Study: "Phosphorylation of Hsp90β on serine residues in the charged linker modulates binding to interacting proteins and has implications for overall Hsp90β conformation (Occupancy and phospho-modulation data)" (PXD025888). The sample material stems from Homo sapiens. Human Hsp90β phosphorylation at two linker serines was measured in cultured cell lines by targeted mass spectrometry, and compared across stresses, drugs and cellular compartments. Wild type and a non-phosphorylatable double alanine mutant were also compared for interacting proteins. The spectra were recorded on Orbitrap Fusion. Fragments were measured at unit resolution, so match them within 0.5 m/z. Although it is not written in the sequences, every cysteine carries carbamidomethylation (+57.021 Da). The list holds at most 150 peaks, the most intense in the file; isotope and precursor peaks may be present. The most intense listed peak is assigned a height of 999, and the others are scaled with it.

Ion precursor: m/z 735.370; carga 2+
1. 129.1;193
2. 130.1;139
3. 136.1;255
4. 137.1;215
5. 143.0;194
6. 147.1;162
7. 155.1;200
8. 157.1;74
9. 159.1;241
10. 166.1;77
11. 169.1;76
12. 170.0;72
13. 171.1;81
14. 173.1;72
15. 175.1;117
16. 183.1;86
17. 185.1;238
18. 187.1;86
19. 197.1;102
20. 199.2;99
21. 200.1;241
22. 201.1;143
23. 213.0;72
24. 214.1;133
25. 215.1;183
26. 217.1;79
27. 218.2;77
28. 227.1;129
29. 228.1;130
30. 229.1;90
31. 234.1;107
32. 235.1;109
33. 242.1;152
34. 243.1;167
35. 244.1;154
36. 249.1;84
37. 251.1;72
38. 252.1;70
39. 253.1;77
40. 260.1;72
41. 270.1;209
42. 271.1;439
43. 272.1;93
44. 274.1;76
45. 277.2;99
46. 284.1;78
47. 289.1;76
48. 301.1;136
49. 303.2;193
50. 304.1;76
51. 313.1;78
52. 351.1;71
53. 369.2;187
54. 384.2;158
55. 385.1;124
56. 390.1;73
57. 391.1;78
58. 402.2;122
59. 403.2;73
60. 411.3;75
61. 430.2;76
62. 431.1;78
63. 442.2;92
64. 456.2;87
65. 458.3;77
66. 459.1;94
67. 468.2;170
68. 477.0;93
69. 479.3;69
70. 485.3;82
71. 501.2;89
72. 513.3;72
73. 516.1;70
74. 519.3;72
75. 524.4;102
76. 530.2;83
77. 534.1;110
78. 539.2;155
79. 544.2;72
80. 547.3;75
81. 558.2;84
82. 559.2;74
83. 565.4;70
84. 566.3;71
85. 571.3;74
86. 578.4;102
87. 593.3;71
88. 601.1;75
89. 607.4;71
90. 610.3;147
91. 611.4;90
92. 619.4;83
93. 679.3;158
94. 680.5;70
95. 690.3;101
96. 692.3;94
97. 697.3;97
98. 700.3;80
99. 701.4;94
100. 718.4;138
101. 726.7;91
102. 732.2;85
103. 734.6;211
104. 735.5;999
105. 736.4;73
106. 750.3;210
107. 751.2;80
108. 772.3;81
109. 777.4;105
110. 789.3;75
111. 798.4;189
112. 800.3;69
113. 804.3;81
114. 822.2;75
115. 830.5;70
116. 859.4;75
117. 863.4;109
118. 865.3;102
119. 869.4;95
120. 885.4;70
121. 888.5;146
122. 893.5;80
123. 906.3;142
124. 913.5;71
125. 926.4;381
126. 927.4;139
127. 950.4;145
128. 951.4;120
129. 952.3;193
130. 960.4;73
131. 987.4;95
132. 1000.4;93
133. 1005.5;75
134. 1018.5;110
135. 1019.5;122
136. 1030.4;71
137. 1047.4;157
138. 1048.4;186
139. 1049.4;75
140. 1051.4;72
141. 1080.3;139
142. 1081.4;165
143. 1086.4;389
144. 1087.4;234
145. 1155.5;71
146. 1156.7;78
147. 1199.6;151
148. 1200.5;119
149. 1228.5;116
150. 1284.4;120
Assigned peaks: 155.1 y1, 270.1 y2, 369.2 y3, 468.2 y4, 539.2 y5, 610.3 y6, 798.4 y8, 869.4 y9, 926.4 y10, 1086.4 y11, 1199.6 y12, 143.0 b2, 271.1 b3, 384.2 b4, 544.2 b5, 601.1 b6, 593.3 y6-NH3, 243.1 a3, 927.4 y10 isotope, 1087.4 y11 isotope
Call: AAQLCGAGMAAVVDK[+8.0142], almost certain
Theoretical neutral mass: 1468.7258 Da | Cleavages seen: 12 of 14 | Organism: Homo sapiens | Measured neutral mass: 1468.725 Da | Order taken from the database: G8-M9